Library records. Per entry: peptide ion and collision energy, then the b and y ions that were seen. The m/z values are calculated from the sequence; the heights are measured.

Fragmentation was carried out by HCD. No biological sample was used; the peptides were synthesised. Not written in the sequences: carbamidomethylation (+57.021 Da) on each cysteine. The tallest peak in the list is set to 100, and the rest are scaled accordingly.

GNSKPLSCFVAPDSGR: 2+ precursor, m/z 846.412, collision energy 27
175.119 / 3 <y1>
259.104 / 6 <b3>
319.172 / 13 <y3>
387.199 / 4 <b4>
531.252 / 15 <y5>
597.336 / 3 <b6>
602.289 / 9 <y6>
653.316 / 7 <y12(2+)>
701.358 / 6 <y7>
717.364 / 7 <y13(2+)>
760.880 / 7 <y14(2+)>
848.426 / 6 <y8>
1008.457 / 8 <y9>
1090.535 / 5 <b10>
1095.489 / 10 <y10>
1161.572 / 6 <b11>
1208.573 / 6 <y11>
1305.626 / 100 <y12>
1373.652 / 5 <b13>

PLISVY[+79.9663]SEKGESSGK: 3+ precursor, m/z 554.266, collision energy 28
147.113 / 4 <y1>
204.134 / 3 <y2>
211.144 / 38 <b2>
291.166 / 3 <y3>
324.228 / 6 <b3>
346.682 / 3 <y7(2+)>
378.198 / 5 <y4>
411.260 / 2 <b4>
564.262 / 13 <y6>
576.234 / 13 <y10(2+)>
625.769 / 18 <y11(2+)>
669.285 / 91 <y12(2+)>
692.357 / 4 <y7>
725.827 / 100 <y13(2+)>
782.369 / 31 <y14(2+)>
908.432 / 7 <y9>
969.433 / 2 <b8>
1151.462 / 9 <y10>
1250.530 / 1 <y11>
1337.562 / 4 <y12>

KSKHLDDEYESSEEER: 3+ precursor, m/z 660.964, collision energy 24
175.119 / 5 <y1>
216.134 / 3 <b2>
297.690 / 3 <b5(2+)>
304.162 / 13 <y2>
325.143 / 2 <y5(2+)>
344.229 / 11 <b3>
355.203 / 10 <b6(2+)>
368.659 / 5 <y6(2+)>
412.717 / 14 <b7(2+)>
433.180 / 4 <y7(2+)>
433.204 / 11 <y3>
477.238 / 32 <b8(2+)>
481.288 / 5 <b4>
514.712 / 11 <y8(2+)>
558.770 / 65 <b9(2+)>
562.247 / 14 <y4>
594.372 / 4 <b5>
623.291 / 100 <b10(2+)>
649.279 / 44 <y5>
666.807 / 32 <b11(2+)>
694.260 / 2 <y11(2+)>
709.399 / 3 <b6>
710.323 / 10 <b12(2+)>
736.311 / 93 <y6>
750.802 / 5 <y12(2+)>
774.844 / 10 <b13(2+)>
819.332 / 18 <y13(2+)>
824.426 / 3 <b7>
839.366 / 11 <b14(2+)>
865.353 / 47 <y7>
883.379 / 3 <y14(2+)>
903.887 / 4 <b15(2+)>
926.895 / 21 <y15(2+)>
953.469 / 13 <b8>
1028.417 / 16 <y8>
1116.532 / 7 <b9>
1157.459 / 6 <y9>
1245.575 / 5 <b10>
1272.486 / 6 <y10>

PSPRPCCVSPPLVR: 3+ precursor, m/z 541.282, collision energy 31
175.119 / 9 <y1>
185.092 / 21 <b2>
242.666 / 1 <y4(2+)>
291.192 / 10 <y5(2+)>
334.708 / 2 <y6(2+)>
428.184 / 10 <b7(2+)>
438.246 / 2 <b4>
477.718 / 5 <b8(2+)>
484.324 / 14 <y4>
521.234 / 8 <b9(2+)>
569.760 / 1 <b10(2+)>
581.377 / 30 <y5>
592.799 / 2 <y10(2+)>
668.409 / 19 <y6>
670.850 / 2 <y11(2+)>
719.376 / 100 <y12(2+)>
762.892 / 45 <y13(2+)>
767.477 / 3 <y7>
855.360 / 2 <b7>
954.428 / 3 <b8>
1041.460 / 2 <b9>
1184.591 / 2 <y10>

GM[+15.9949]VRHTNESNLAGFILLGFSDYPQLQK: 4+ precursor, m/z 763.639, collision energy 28
147.113 / 16 <y1>
275.171 / 6 <y2>
307.187 / 5 <y5(2+)>
388.255 / 10 <y3>
461.886 / 5 <b13(3+)>
489.748 / 2 <y8(2+)>
548.603 / 6 <b15(3+)>
563.282 / 5 <y9(2+)>
571.754 / 11 <b10(2+)>
586.298 / 6 <b16(3+)>
613.367 / 55 <y5>
628.296 / 16 <b11(2+)>
648.335 / 5 <y11(2+)>
663.815 / 24 <b12(2+)>
692.325 / 69 <b13(2+)>
759.376 / 10 <b21(3+)>
765.860 / 100 <b14(2+)>
776.430 / 23 <y6>
822.402 / 84 <b15(2+)>
878.944 / 50 <b16(2+)>
891.457 / 24 <y7>
935.486 / 10 <b17(2+)>
963.996 / 18 <b18(2+)>
978.489 / 29 <y8>
1037.531 / 5 <b19(2+)>
1125.557 / 16 <y9>
1138.560 / 5 <b21(2+)>
1182.579 / 45 <y10>
1220.092 / 3 <b22(2+)>
1295.663 / 8 <y11>
1296.658 / 6 <y23(2+)>
1408.747 / 3 <y12>

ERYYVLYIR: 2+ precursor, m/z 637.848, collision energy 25
175.119 / 19 <y1>
286.151 / 7 <b2>
288.203 / 2 <y2>
449.214 / 1 <b3>
451.266 / 4 <y3>
494.250 / 3 <b7(2+)>
564.350 / 6 <y4>
573.327 / 100 <y8(2+)>
663.419 / 5 <y5>
711.346 / 2 <b5>
824.430 / 5 <b6>
826.482 / 4 <y6>
987.493 / 7 <b7>
989.545 / 11 <y7>
1100.578 / 10 <b8>

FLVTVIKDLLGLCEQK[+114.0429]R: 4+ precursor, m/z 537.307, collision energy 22
175.119 / 3 <y1>
261.160 / 24 <b2>
360.228 / 6 <b3>
417.698 / 6 <y5(2+)>
502.751 / 8 <y7(2+)>
545.315 / 4 <y3>
559.293 / 3 <y8(2+)>
562.650 / 3 <y13(3+)>
596.333 / 13 <y14(3+)>
615.835 / 2 <y9(2+)>
629.356 / 100 <y15(3+)>
667.050 / 14 <y16(3+)>
674.358 / 8 <y4>
793.938 / 3 <y12(2+)>
834.389 / 5 <y5>
843.472 / 3 <y13(2+)>
893.996 / 3 <y14(2+)>
1029.634 / 3 <b9>

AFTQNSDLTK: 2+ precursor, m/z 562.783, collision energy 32
147.113 / 13 <y1>
219.113 / 40 <b2>
248.160 / 20 <y2>
320.160 / 8 <b3>
361.245 / 16 <y3>
403.206 / 5 <y7(2+)>
453.730 / 13 <y8(2+)>
476.271 / 8 <y4>
527.264 / 4 <y9(2+)>
563.304 / 24 <y5>
677.346 / 75 <y6>
805.405 / 32 <y7>
906.453 / 100 <y8>

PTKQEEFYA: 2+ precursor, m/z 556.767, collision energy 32
199.108 / 15 <b2>
253.118 / 100 <y2>
327.203 / 16 <b3>
357.177 / 8 <b6(2+)>
400.187 / 4 <y3>
430.711 / 33 <b7(2+)>
455.261 / 16 <b4>
512.243 / 19 <b8(2+)>
584.304 / 15 <b5>
713.346 / 33 <b6>
860.415 / 78 <b7>
914.425 / 10 <y7>
1015.473 / 12 <y8>
1023.478 / 5 <b8>

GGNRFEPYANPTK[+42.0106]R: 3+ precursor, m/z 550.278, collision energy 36
175.119 / 13 <y1>
272.166 / 33 <y4(2+)>
331.156 / 2 <b6(2+)>
345.224 / 9 <y2>
379.683 / 23 <b7(2+)>
385.194 / 10 <b4>
446.272 / 17 <y3>
461.214 / 4 <b8(2+)>
496.733 / 4 <b9(2+)>
532.263 / 6 <b5>
543.325 / 100 <y4>
657.368 / 37 <y5>
661.305 / 55 <b6>
728.405 / 30 <y6>
758.358 / 7 <b7>
891.468 / 7 <y7>
921.421 / 21 <b8>
988.521 / 4 <y8>
992.458 / 15 <b9>
1106.501 / 6 <b10>

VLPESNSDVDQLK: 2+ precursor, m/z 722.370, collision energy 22
213.160 / 4 <b2>
616.294 / 100 <y11(2+)>
672.836 / 2 <y12(2+)>
1005.485 / 2 <y9>
1134.527 / 1 <y10>
1231.580 / 10 <y11>